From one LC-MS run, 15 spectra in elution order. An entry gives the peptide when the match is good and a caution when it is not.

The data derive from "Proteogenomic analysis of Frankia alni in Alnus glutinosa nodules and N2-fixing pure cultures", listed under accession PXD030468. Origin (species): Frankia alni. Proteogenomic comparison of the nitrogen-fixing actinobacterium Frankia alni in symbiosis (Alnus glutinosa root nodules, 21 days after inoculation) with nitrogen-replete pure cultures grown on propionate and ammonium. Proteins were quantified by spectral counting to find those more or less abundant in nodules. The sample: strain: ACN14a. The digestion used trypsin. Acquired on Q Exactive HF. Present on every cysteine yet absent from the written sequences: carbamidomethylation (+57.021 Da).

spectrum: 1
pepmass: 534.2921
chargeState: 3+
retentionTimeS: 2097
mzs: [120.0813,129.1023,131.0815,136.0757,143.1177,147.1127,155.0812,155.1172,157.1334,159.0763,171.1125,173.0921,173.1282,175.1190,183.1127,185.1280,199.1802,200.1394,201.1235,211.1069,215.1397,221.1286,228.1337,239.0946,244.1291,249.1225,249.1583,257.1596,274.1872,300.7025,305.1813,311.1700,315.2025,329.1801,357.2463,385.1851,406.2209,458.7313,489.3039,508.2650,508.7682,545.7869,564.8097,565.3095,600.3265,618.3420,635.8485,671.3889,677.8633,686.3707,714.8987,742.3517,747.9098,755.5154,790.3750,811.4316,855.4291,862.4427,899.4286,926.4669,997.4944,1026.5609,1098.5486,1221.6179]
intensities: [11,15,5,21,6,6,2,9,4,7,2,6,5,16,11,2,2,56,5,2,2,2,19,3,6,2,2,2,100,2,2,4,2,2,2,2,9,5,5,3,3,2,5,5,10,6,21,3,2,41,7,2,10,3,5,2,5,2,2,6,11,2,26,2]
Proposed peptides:
* NLTAALVGQDRADVR picked at isotope +2 (confidence 99%)
Theoretical neutral mass: 1597.8536 Da
Peak assignments: 175.12 (y1), 274.19 (y2), 458.73 (y8^2+), 508.27 (y9^2+), 564.81 (y10^2+), 600.33 (y11^2+), 635.85 (y12^2+), 686.37 (y13^2+), 228.13 (b2), 329.18 (b3), 257.16 (y2-NH3), 899.43 (y8-NH3), 677.86 (y13-NH3^2+), 211.11 (b2-NH3), 311.17 (b3-H2O), 200.14 (a2), 155.08 (TA-H2O internal), 157.13 (AL-CO internal), 173.09 (TA internal), 185.13 (AL internal), 215.14 (LT internal), 244.13 (TAA internal), 508.77 (y9^2+ iso1), 565.31 (y10^2+ iso1)

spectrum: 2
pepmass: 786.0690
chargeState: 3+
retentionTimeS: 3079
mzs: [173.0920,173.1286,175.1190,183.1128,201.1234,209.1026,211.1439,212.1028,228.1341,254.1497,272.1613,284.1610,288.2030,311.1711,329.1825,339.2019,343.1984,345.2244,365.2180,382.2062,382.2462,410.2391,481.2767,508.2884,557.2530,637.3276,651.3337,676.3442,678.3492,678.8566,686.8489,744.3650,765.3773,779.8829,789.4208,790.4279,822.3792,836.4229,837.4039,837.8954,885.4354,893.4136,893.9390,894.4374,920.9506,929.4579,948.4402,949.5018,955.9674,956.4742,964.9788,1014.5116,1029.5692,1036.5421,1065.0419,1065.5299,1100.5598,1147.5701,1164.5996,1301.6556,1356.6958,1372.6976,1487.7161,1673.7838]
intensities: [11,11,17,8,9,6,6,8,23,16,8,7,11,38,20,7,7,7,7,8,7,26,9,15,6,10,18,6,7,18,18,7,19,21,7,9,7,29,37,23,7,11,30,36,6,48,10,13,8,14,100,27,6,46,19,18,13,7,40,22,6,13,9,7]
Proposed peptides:
* ATRTAAQPAPAETATSTPSAEAVR picked at isotope +1 (confidence 30%)
Peak assignments: 175.12 (y1), 345.22 (y3), 1487.72 (y15), 744.37 (y15^2+), 779.88 (y16^2+), 173.09 (b2), 1036.54 (b11), 1301.66 (y13-H2O), 1372.70 (y14-H2O), 686.85 (y14-H2O^2+), 1147.57 (b12-H2O)

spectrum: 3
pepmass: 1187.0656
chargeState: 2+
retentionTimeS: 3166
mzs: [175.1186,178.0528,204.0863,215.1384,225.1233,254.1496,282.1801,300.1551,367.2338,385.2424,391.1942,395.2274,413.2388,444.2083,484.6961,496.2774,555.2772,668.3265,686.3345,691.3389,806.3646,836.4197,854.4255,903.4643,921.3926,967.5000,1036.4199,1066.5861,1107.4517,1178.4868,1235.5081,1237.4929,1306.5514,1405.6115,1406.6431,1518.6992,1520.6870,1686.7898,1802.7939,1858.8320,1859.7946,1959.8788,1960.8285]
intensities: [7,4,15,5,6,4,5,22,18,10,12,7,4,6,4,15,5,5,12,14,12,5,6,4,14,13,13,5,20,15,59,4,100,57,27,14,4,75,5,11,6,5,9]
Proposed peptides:
* ELGITGDPALVAGAADDDATQSER picked at isotope +1 (confidence 99%)
Theoretical neutral mass: 2371.1139 Da
Peak assignments: 175.12 (y1), 391.19 (y3), 691.34 (y6), 806.36 (y7), 921.39 (y8), 1036.42 (y9), 1107.45 (y10), 1178.49 (y11), 1235.51 (y12), 1306.55 (y13), 1405.61 (y14), 1518.70 (y15), 1686.79 (y17), 1858.83 (y19), 1959.88 (y20), 300.16 (b3), 413.24 (b4), 686.33 (b7), 854.43 (b9), 967.50 (b10), 1066.59 (b11), 225.12 (b2-H2O), 395.23 (b4-H2O), 496.28 (b5-H2O), 668.33 (b7-H2O), 836.42 (b9-H2O), 215.14 (a2), 385.24 (a4), 282.18 (PAL internal)

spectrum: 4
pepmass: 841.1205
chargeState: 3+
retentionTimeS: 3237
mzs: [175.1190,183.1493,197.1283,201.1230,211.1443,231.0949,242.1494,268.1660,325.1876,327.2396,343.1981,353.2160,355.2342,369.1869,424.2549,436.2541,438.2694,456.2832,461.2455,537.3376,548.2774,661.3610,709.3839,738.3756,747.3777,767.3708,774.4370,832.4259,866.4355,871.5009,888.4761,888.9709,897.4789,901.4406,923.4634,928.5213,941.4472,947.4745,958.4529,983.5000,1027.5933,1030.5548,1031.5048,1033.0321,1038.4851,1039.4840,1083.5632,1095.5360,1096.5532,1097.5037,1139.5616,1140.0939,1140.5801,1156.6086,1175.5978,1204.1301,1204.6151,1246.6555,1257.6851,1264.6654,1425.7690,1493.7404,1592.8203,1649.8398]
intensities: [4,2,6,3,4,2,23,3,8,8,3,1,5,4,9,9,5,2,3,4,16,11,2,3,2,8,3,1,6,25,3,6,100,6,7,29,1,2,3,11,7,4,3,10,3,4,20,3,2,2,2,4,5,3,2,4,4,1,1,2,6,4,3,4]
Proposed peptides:
* IGALTVGDPRDPATEVGPLISSQAR picked at isotope +1 (confidence 99%)
Theoretical neutral mass: 2519.3344 Da
Peak assignments: 175.12 (y1), 461.25 (y4), 548.28 (y5), 661.36 (y6), 774.44 (y7), 871.50 (y8), 436.25 (y8^2+), 928.52 (y9), 1027.59 (y10), 1257.69 (y12), 1425.77 (y14), 897.48 (y17^2+), 983.50 (y19^2+), 1033.03 (y20^2+), 1083.56 (y21^2+), 1140.09 (y22^2+), 1204.13 (y24^2+), 242.15 (b3), 355.23 (b4), 456.28 (b5), 1493.74 (b15), 747.38 (b15^2+), 1592.82 (b16), 1649.84 (b17), 1030.55 (b21^2+), 888.48 (y17-H2O^2+), 888.97 (y17-NH3^2+), 438.27 (b5-H2O), 537.34 (b6-H2O), 709.38 (b8-H2O), 1175.60 (b12-NH3), 1246.66 (b13-NH3), 738.38 (b15-H2O^2+), 327.24 (a4), 183.15 (PL-CO internal), 201.12 (TV internal), 211.14 (PL internal), 231.09 (TE internal), 268.17 (GPL internal), 343.20 (GALT internal), 369.19 (DPR internal)

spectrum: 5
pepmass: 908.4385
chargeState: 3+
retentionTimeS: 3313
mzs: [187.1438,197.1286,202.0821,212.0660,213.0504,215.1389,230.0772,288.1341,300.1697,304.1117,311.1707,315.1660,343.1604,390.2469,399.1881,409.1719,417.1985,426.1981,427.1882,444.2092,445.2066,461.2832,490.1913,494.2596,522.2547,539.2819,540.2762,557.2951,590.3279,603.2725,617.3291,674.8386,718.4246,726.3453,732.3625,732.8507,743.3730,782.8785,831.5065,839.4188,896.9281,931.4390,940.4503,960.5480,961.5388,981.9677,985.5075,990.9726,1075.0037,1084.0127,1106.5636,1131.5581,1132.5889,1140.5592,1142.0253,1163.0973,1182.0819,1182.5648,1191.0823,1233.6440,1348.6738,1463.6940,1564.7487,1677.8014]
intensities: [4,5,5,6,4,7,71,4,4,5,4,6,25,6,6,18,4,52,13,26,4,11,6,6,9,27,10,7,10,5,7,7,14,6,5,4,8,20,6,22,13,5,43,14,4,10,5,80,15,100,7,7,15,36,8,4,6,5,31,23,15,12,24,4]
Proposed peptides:
* FDITLLDEPTN[+0.9840]DLDFDGLDRLER (confidence 30%)
Peak assignments: 1348.67 (y11), 674.84 (y11^2+), 1463.69 (y12), 732.36 (y12^2+), 590.33 (b5)

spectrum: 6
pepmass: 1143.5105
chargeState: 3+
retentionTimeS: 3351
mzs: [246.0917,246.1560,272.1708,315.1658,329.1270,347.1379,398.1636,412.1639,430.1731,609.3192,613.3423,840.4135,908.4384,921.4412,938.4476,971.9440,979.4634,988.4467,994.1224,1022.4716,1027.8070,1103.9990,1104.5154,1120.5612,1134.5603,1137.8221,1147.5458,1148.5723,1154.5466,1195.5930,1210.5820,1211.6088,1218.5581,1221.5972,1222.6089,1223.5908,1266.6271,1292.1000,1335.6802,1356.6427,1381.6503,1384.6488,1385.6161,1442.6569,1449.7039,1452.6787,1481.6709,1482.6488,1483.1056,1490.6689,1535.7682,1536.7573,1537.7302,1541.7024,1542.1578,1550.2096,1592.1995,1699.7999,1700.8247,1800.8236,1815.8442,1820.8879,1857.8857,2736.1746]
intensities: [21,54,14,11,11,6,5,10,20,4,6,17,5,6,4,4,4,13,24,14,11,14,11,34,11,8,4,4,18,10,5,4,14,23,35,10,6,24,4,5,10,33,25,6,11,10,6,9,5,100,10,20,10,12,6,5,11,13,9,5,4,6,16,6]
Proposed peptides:
* MNTTPDGQFQTYTTSSGEYIREHFFGADAR picked at isotope +1 (confidence 70%)
* MNTTPDGQ[+0.9840]FQTYTTSSGEYIREHFFGADAR (confidence 15%)
Deamidation and a 13C precursor both add about 1 Da.
Peak assignments (best match): 246.16 (y2), 921.44 (y16^2+), 971.94 (y17^2+), 1022.47 (y18^2+), 1104.00 (y19^2+), 1154.55 (y20^2+), 1218.56 (y21^2+), 1292.10 (y22^2+), 1384.65 (y24^2+), 1490.67 (y26^2+), 1027.81 (y27^3+), 246.09 (b2), 347.14 (b3), 1481.67 (y26-H2O^2+), 329.13 (b3-H2O), 430.17 (b4-H2O), 398.16 (PDGQ internal)

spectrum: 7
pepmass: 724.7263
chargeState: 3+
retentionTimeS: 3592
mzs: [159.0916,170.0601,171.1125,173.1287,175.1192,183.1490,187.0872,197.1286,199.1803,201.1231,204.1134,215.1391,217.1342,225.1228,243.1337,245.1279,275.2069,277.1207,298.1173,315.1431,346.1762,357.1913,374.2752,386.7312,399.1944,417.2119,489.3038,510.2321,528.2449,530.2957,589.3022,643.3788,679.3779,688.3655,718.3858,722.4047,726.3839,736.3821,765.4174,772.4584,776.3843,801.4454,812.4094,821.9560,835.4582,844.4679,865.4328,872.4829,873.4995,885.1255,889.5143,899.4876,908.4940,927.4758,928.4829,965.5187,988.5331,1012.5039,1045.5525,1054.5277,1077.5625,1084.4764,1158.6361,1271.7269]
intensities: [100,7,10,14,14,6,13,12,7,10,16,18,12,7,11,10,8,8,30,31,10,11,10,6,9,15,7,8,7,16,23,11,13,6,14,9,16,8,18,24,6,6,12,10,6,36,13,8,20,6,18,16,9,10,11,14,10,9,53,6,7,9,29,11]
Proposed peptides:
* QLDATLSGIESVLDVEGLRR picked at isotope +1 (confidence 50%)
* Q[+0.9840]LDATLSGIESVLDVEGLRR (confidence 40%)
Deamidation and a 13C precursor both add about 1 Da.
Peak assignments (best match): 175.12 (y1), 844.47 (y7), 765.42 (y14^2+), 821.96 (y15^2+), 872.48 (y16^2+), 965.52 (y18^2+), 899.49 (b9), 225.12 (b2-NH3), 718.39 (prec-H2O^3+)

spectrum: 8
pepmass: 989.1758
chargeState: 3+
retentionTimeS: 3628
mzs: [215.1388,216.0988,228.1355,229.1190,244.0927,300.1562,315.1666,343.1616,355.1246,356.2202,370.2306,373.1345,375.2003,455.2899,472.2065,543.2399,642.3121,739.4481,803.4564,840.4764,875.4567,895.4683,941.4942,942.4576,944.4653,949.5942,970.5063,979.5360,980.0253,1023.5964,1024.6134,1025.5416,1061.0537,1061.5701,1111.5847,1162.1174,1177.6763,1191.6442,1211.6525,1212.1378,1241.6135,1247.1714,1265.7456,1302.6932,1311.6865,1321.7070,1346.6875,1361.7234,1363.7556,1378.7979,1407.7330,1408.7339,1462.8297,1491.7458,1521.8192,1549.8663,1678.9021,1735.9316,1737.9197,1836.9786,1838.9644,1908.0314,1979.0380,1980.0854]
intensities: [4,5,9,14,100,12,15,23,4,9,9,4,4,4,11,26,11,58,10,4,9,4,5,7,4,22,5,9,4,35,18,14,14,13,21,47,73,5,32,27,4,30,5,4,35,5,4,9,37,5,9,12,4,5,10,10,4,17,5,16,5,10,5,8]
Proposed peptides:
* DGAVEAVTTAAAATGESVWPMPLPPELRK picked at isotope +1 (confidence 99%)
Theoretical neutral mass: 2963.5063 Da
Peak assignments: 739.45 (y6), 370.23 (y6^2+), 949.59 (y8), 1177.68 (y10), 1363.76 (y11), 1462.83 (y12), 1549.87 (y13), 1678.90 (y14), 1735.93 (y15), 1836.98 (y16), 1908.03 (y17), 1979.04 (y18), 1025.54 (y19^2+), 1061.05 (y20^2+), 1111.58 (y21^2+), 1162.12 (y22^2+), 1211.65 (y23^2+), 1247.17 (y24^2+), 1311.69 (y25^2+), 244.09 (b3), 343.16 (b4), 472.21 (b5), 543.24 (b6), 642.31 (b7), 1302.69 (y25-H2O^2+), 216.10 (a3), 315.17 (a4), 228.14 (GAV internal), 229.12 (VE internal), 300.16 (AVE internal)

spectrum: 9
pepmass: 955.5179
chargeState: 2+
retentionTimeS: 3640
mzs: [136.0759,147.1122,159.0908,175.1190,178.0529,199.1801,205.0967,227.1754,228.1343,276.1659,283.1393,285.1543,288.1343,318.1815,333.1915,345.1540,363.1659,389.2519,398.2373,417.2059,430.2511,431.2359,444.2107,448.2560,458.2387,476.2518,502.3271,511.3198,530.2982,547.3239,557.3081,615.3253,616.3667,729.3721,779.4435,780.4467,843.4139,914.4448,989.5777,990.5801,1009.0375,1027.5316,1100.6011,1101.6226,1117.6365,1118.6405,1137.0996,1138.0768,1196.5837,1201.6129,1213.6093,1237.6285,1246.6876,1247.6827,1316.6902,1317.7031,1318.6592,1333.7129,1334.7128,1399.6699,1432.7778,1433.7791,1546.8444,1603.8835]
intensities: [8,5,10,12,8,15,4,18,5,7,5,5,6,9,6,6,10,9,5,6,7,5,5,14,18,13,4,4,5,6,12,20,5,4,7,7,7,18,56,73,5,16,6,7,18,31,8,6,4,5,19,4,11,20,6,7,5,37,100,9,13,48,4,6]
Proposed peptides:
* GTFGLVSEQPIYNLLTR picked at isotope +2 (confidence 99%)
Theoretical neutral mass: 1907.0153 Da
Peak assignments: 175.12 (y1), 276.17 (y2), 389.25 (y3), 502.33 (y4), 616.37 (y5), 779.44 (y6), 989.58 (y8), 1117.64 (y9), 1246.69 (y10), 1333.71 (y11), 1432.78 (y12), 363.17 (b4), 476.25 (b5), 1100.60 (y9-NH3), 615.33 (y10-NH3^2+), 1316.69 (y11-NH3), 288.13 (b3-H2O), 345.15 (b4-H2O), 458.24 (b5-H2O), 557.31 (b6-H2O), 448.26 (a5), 318.18 (FGL internal), 444.21 (VSEQ internal), 136.08 (imm Y), 780.45 (y6 iso1), 990.58 (y8 iso1), 1118.64 (y9 iso1), 1247.68 (y10 iso1), 1317.70 (y11-NH3 iso1), 1334.71 (y11 iso1), 1433.78 (y12 iso1)

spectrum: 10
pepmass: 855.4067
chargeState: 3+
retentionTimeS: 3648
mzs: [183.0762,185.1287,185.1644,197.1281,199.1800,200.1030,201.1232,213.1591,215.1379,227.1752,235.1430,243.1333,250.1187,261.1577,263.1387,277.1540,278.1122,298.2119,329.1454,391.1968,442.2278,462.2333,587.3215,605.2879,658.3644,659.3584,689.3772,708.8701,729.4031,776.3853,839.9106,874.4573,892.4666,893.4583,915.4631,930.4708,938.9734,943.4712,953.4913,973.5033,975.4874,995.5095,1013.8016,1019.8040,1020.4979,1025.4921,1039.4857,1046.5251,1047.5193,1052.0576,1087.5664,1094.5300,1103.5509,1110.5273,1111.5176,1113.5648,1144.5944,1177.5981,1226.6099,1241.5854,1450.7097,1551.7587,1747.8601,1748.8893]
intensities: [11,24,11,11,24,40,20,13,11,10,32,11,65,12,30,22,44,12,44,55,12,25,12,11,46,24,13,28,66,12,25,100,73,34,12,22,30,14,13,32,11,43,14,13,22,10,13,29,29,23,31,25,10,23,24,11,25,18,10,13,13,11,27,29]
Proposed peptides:
* AQEIYIVTSGEMMAM[+15.9949]YAANNIAR picked at isotope +1 (confidence 95%)
Theoretical neutral mass: 2562.1917 Da
Peak assignments: 587.32 (y5), 658.36 (y6), 729.40 (y7), 892.47 (y8), 1039.49 (y9), 1110.53 (y10), 1241.59 (y11), 200.10 (b2), 329.15 (b3), 442.23 (b4), 605.29 (b5), 183.08 (b2-NH3)

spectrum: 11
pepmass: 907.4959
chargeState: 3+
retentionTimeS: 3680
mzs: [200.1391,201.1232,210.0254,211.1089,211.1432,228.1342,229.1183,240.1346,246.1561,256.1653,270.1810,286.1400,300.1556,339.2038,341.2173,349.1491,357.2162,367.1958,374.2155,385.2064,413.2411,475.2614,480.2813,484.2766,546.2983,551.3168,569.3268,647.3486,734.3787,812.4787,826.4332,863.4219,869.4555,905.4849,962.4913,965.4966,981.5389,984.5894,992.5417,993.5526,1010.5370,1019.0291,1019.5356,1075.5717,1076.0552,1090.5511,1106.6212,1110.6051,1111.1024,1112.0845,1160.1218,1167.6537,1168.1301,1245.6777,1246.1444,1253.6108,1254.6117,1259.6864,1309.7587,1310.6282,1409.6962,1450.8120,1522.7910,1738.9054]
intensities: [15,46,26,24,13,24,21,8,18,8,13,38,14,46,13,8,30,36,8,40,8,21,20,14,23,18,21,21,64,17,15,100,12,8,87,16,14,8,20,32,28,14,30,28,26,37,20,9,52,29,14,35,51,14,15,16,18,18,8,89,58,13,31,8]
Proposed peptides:
* EVGVIAIDLASKIVGYQVESTATQAR picked at isotope +2 (confidence 99%)
Theoretical neutral mass: 2717.4600 Da
Peak assignments: 246.16 (y2), 374.22 (y3), 475.26 (y4), 546.30 (y5), 647.35 (y6), 734.38 (y7), 863.42 (y8), 962.49 (y9), 1090.55 (y10), 1253.61 (y11), 1310.63 (y12), 1409.70 (y13), 1522.79 (y14), 869.46 (y16^2+), 1019.03 (y19^2+), 1075.57 (y20^2+), 1111.10 (y21^2+), 1167.65 (y22^2+), 1245.68 (y24^2+), 229.12 (b2), 286.14 (b3), 385.21 (b4), 569.33 (b6), 1309.76 (b13), 1010.54 (y19-NH3^2+), 211.11 (b2-H2O), 367.20 (b4-H2O), 480.28 (b5-H2O), 551.32 (b6-H2O), 201.12 (a2), 200.14 (QV-CO internal), 228.13 (QV internal), 256.17 (VGV internal), 270.18 (GVI internal), 300.16 (AID internal), 341.22 (GVIA internal), 349.15 (GYQ internal), 413.24 (IAID internal), 1019.54 (y19^2+ iso1), 1254.61 (y11 iso1)

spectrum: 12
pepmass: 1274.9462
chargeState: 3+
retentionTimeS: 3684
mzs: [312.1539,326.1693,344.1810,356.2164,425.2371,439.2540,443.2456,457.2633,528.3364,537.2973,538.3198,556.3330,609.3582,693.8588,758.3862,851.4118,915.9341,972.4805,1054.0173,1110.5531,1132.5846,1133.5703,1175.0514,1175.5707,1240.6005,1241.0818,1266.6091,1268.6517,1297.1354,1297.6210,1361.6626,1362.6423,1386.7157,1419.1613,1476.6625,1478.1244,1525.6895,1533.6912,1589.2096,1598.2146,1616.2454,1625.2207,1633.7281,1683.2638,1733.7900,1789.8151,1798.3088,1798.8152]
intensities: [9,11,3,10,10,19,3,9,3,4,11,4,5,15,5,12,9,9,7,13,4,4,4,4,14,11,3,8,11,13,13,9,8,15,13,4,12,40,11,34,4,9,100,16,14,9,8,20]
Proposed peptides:
* LLETVAENDDELMELYLEGEEPSEEQLMAGLRR picked at isotope +1 (confidence 99%)
Theoretical neutral mass: 3820.8023 Da
Peak assignments: 537.30 (y9^2+), 1386.72 (y12), 693.86 (y12^2+), 758.39 (y13^2+), 851.41 (y15^2+), 915.93 (y16^2+), 972.48 (y17^2+), 1054.02 (y18^2+), 1110.55 (y19^2+), 1175.05 (y20^2+), 1240.60 (y21^2+), 1297.14 (y22^2+), 1361.66 (y23^2+), 1419.16 (y24^2+), 1476.66 (y25^2+), 1533.69 (y26^2+), 1598.21 (y27^2+), 1633.73 (y28^2+), 1683.26 (y29^2+), 1733.79 (y30^2+), 1798.31 (y31^2+), 356.22 (b3), 457.26 (b4), 556.33 (b5), 1589.21 (y27-H2O^2+), 1625.22 (y28-NH3^2+), 1789.82 (y31-NH3^2+), 439.25 (b4-H2O), 538.32 (b5-H2O), 609.36 (b6-H2O), 528.34 (a5), 326.17 (LET-H2O internal), 344.18 (LET internal), 443.25 (LETV internal), 1798.82 (y31^2+ iso1)

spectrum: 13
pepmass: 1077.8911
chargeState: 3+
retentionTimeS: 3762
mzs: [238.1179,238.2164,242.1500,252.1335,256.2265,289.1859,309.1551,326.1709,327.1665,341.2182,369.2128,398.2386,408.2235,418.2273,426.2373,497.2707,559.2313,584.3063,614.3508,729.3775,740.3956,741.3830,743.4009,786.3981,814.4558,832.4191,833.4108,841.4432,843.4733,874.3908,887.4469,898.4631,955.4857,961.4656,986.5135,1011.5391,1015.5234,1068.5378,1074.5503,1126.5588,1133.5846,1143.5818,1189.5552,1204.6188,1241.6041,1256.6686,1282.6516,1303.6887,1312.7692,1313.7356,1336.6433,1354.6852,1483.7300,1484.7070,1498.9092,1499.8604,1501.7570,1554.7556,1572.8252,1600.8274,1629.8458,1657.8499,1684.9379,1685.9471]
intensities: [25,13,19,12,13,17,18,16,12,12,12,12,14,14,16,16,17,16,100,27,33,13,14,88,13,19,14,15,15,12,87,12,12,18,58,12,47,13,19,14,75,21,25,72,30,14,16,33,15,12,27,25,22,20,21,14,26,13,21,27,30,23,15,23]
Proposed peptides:
* IAAEQAGVTGLDDLFVGPTAVAFVTGDPVEAAK picked at isotope +2 (confidence 99%)
Theoretical neutral mass: 3228.6554 Da
Peak assignments: 289.19 (y3), 418.23 (y4), 614.35 (y6), 729.38 (y7), 786.40 (y8), 887.45 (y9), 986.51 (y10), 1133.58 (y11), 1204.62 (y12), 1303.69 (y13), 1572.83 (y16), 1629.85 (y17), 584.31 (b6), 740.40 (b8), 841.44 (b9), 898.46 (b10), 1011.54 (b11), 1241.60 (b13), 1354.69 (b14), 1501.76 (b15), 1600.83 (b16), 1657.85 (b17), 1483.73 (b15-H2O), 242.15 (AVA internal), 326.17 (PVE internal), 327.17 (GPTA internal), 369.21 (PTAV internal)

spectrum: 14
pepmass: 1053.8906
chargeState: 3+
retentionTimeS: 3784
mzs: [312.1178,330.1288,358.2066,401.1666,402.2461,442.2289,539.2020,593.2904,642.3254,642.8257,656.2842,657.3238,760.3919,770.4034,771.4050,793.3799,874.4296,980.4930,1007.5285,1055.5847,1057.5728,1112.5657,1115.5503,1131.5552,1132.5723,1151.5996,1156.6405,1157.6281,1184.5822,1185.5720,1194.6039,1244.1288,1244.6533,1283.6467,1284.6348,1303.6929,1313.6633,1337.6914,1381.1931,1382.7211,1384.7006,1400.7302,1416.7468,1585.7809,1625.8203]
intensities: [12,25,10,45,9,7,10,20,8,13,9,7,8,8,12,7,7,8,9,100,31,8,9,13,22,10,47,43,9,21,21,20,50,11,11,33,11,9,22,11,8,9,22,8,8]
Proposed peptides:
* VANKEDIDLDAVVAATDLFTPADLSAVVQR picked at isotope +3 (confidence 90%)
Theoretical neutral mass: 3155.6350 Da
Peak assignments: 402.25 (y3), 1055.58 (y10), 1156.64 (y11), 1303.69 (y12), 657.32 (b6), 770.40 (b7), 1184.58 (b11), 1283.65 (b12), 642.33 (b12^2+), 1382.72 (b13), 1625.82 (b16), 980.49 (b9-H2O), 1284.63 (b25-NH3^2+), 642.83 (b12^2+ iso1), 771.41 (b7 iso1)

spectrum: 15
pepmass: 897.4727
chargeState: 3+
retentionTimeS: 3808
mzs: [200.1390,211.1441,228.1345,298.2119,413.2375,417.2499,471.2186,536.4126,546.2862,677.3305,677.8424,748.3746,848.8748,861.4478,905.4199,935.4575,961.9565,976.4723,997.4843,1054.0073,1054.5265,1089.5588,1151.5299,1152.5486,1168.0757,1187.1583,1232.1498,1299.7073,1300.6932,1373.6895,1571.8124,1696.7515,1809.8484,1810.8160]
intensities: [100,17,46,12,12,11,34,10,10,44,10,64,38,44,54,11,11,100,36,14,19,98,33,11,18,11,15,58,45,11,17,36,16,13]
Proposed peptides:
* QVADEVFKVTGTNPLLDLAMELER picked at isotope +2 (confidence 90%)
Theoretical neutral mass: 2687.3840 Da
Peak assignments: 417.25 (y3), 546.29 (y4), 677.33 (y5), 748.37 (y6), 861.45 (y7), 976.47 (y8), 1089.56 (y9), 1299.71 (y11), 1571.81 (y14), 228.13 (b2), 200.14 (a2), 211.14 (PL internal), 413.24 (LDLA internal)